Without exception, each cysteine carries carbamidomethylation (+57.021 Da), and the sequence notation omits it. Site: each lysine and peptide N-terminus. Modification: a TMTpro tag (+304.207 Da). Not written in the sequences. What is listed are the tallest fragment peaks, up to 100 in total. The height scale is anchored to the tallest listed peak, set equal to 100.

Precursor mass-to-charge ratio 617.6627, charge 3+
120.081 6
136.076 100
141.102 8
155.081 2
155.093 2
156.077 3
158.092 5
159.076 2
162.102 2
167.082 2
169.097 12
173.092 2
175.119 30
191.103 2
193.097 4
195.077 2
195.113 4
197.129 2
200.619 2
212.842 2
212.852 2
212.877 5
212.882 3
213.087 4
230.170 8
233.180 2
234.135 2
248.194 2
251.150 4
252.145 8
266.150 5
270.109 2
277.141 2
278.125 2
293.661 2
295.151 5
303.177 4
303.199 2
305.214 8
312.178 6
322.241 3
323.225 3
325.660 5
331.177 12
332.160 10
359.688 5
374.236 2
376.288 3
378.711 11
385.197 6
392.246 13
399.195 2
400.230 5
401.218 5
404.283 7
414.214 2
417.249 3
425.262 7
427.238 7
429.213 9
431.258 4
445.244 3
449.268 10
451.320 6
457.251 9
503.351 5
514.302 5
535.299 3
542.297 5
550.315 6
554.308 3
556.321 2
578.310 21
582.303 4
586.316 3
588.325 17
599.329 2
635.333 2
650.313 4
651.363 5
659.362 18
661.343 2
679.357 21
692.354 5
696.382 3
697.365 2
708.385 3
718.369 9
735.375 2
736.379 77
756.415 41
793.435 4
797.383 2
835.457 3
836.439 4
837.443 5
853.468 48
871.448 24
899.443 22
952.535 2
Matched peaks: 136.076 immonium Y; 736.379 b5+; 853.468 y7+; 756.415 y6+; 175.119 y1+; 871.448 a6+; 899.443 b6+; 578.310 b3+; 679.357 b4+; 659.362 y5+; 588.325 y4+; 392.246 b1+; 169.097 internal PA; 378.711 y6++; 332.160 internal PAY; 449.268 b2+; 718.369 b5-H2O+; 429.213 internal PPAY; 141.102 internal PA-CO; 305.214 cleaved tag; 427.238 y7++; 425.262 y3+; 550.315 a3+; 312.178 y2+; 158.092 y1-NH3+; 295.151 y2-NH3+; 542.297 internal PPAYL; 266.150 internal PPA; 651.363 a4+; 837.443 y7-NH3+ iso1; 836.439 y7-NH3+; 195.113 internal PP; 251.150 internal LH; 582.303 internal PAYLH; 431.258 b2-H2O+; 445.244 internal PAYL; 708.385 a5+; 661.343 b4-H2O+; 159.076 internal TG; 197.129 internal VP; 952.535 y8+; 414.214 internal YLH
Best hit: SGETGYVPPAYLHR 99%
Mods: only the fixed ones; Formula: C78[13C]7H128N20[15N]2O24; Theoretical neutral mass: 1849.9647 Da; Precursor error: +0.8 ppm; Bonds covered: 13 of 13; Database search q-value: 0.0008

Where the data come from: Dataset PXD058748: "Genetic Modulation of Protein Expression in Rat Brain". The sample analysed here came from Rattus norvegicus. Conditions of this sample: material: whole brain. Enzyme used for proteolysis: trypsin. The spectra come from Orbitrap Fusion, and fragmentation was by HCD.